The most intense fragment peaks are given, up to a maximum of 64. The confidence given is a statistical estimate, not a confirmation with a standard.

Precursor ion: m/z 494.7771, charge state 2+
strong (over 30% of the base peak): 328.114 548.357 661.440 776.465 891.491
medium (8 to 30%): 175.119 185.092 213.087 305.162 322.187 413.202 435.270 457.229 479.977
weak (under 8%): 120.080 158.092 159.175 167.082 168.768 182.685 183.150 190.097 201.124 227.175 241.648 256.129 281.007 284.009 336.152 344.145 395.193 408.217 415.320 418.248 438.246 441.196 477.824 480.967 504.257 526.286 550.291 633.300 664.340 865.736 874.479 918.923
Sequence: PDDILLFR - near certain, 99%
Mods: none; Molecular formula: C46H73N11O13; Backbone bonds with an ion: 7 of 7; Protein's organism: Homo sapiens
Assignments: y1 (175.119); y2 (322.187); y3 (435.270); y4 (548.357); y5 (661.440); y6 (776.465); y7 (891.491); b2 (213.087); b3 (328.114); b4 (441.196); y1-NH3 (158.092); y2-NH3 (305.162); y3-NH3 (418.248); a2 (185.092); a4 (413.202); int. IL (227.175); int. DDI (344.145); int. DDIL (457.229); F immonium (120.080)

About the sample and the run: Sampled organism(s): Homo sapiens. These are HCD spectra.